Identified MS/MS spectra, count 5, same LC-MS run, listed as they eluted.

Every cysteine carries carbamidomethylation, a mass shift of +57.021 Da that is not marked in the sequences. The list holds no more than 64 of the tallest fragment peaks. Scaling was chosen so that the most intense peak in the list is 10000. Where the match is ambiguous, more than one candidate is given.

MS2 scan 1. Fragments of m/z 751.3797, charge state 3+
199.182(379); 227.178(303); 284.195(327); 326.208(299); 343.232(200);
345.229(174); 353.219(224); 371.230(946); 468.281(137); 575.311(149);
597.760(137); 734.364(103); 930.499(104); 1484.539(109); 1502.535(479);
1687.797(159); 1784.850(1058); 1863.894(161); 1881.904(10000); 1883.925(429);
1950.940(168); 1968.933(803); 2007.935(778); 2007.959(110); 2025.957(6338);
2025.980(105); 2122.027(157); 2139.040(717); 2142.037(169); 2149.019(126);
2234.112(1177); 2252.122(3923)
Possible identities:
1) LIGSPPGYVGHDEGGQLTEAVR (90%)
Annotation: {"y5+": 575.311, "y9+": 930.499, "y14++": 734.364, "y16+": 1687.797, "y17+": 1784.850, "y18+": 1881.904, "y19+": 1968.933, "y20+": 2025.957, "y21+": 2139.040, "b2+": 227.178, "b3+": 284.195, "b4+": 371.230, "b5+": 468.281, "y18-H2O+": 1863.894, "y19-H2O+": 1950.940, "y20-H2O+": 2007.959, "y21-NH3+": 2122.027, "b4-H2O+": 353.219, "a2+": 199.182, "a4+": 343.232, "parent+": 2252.122}

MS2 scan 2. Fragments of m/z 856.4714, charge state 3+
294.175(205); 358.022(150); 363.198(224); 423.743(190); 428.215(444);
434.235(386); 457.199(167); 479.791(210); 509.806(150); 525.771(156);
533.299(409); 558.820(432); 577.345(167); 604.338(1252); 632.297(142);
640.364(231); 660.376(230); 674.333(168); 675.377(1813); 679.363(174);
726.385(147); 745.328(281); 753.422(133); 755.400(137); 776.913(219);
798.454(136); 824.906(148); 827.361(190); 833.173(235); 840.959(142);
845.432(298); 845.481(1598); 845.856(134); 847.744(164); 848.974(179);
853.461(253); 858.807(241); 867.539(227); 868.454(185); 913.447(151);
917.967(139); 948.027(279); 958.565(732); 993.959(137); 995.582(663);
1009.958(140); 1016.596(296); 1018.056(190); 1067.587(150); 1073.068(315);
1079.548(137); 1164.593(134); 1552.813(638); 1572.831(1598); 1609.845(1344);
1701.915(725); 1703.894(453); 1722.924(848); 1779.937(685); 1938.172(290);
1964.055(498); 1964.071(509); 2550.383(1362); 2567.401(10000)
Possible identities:
1) LKPDSVIIEPTSGNTGIGLAAVATSR (90%)
Annotation: {"y3+": 363.198, "y4+": 434.235, "y5+": 533.299, "y6+": 604.338, "y7+": 675.377, "y9+": 845.481, "y10+": 958.565, "y10++": 479.791, "y12++": 558.820, "y17+": 1572.831, "b6+": 640.364, "b9+": 995.582, "b14++": 726.385, "b15+": 1552.813, "b15++": 776.913, "b16+": 1609.845, "b17+": 1722.924, "b18+": 1779.937, "b20+": 1964.071, "b21++": 1018.056, "b22++": 1067.587, "parent+": 2567.401, "internal KPDS": 428.215}

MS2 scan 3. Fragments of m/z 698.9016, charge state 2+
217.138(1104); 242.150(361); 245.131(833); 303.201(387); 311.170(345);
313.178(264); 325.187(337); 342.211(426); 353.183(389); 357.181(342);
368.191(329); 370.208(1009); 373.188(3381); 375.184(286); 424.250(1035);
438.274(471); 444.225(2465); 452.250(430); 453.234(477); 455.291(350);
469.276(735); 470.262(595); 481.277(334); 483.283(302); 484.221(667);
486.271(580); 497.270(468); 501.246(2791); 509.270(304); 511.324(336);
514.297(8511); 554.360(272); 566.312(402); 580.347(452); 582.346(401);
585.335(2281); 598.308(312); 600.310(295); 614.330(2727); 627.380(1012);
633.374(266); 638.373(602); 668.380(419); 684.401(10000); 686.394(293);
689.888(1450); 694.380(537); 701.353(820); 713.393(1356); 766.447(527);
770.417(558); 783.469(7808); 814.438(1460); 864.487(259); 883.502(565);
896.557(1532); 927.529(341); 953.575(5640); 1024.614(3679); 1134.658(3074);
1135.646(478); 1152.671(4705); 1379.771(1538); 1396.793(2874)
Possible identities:
1) MLQAGIVGLPNVGK (99%)
Annotation: {"y3+": 303.201, "y5+": 514.297, "y6+": 627.380, "y7+": 684.401, "y8+": 783.469, "y9+": 896.557, "y10+": 953.575, "y11+": 1024.614, "y12+": 1152.671, "y13++": 633.374, "b2+": 245.131, "b3+": 373.188, "b4+": 444.225, "b5+": 501.246, "b6+": 614.330, "b7+": 713.393, "b8+": 770.417, "b9+": 883.502, "y5-NH3+": 497.270, "y8-NH3+": 766.447, "y12-NH3+": 1135.646, "b5-NH3+": 484.221, "a2+": 217.138, "parent-H2O++": 689.888, "parent+": 1396.793, "internal LQ": 242.150, "internal PNV": 311.170, "internal LPN": 325.187, "internal PNVG": 368.191, "internal LQAG": 370.208}

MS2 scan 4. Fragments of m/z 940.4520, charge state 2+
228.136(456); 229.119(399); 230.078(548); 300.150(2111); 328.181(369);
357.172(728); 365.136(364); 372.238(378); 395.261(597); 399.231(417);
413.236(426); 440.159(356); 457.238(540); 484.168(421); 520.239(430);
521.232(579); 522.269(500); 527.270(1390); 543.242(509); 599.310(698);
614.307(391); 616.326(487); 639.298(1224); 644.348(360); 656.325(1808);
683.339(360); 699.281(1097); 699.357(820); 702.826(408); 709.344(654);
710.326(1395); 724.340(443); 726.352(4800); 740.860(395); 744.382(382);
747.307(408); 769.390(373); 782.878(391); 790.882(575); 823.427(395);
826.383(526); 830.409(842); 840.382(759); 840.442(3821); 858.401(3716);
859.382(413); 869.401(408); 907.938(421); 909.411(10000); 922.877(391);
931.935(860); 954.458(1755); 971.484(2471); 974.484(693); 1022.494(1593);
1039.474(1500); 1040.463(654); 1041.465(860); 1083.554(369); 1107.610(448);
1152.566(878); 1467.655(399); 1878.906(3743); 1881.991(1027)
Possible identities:
1) DLALNEAMIPLGSCTM[Oxidation]K (90%)
Annotation: {"y6+": 699.281, "y8+": 909.411, "y9+": 1022.494, "y13+": 1467.655, "y14++": 790.882, "y15++": 826.383, "b2+": 229.119, "b3+": 300.150, "b4+": 413.236, "b6+": 656.325, "b8+": 858.401, "b9+": 971.484, "b6-NH3+": 639.298, "b7-H2O+": 709.344, "b7-NH3+": 710.326, "b8-H2O+": 840.382, "b9-NH3+": 954.458, "a8+": 830.409, "parent-NH3++": 931.935, "internal LNE": 357.172}

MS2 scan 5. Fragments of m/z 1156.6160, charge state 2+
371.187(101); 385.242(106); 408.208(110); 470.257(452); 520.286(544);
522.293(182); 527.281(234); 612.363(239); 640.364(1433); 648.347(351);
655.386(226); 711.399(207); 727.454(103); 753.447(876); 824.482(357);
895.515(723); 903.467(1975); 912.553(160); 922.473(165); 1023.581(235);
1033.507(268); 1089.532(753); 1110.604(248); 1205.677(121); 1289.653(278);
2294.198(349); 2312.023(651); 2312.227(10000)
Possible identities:
1) IGEAVGIIAAQSIGEPGTQLTMR (99%)
Annotation: {"y4+": 520.286, "y5+": 648.347, "y8+": 903.467, "y10+": 1089.532, "y12+": 1289.653, "b4+": 371.187, "b5+": 470.257, "b6+": 527.281, "b7+": 640.364, "b8+": 753.447, "b9+": 824.482, "b10+": 895.515, "b11+": 1023.581, "b12+": 1110.604, "b13-H2O+": 1205.677, "parent+": 2312.227}

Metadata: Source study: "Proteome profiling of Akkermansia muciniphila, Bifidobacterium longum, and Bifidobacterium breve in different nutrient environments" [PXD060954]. In terms of species, the sample is from Akkermansia muciniphila ATCC BAA-835. Recorded for this sample: strain: ATCC BAA-835; treatment: monoculture; medium: BHI base medium; material: cell pellet; time: 24 h. Proteins were subjected to digestion with trypsin. The peptides were measured on timsTOF Pro.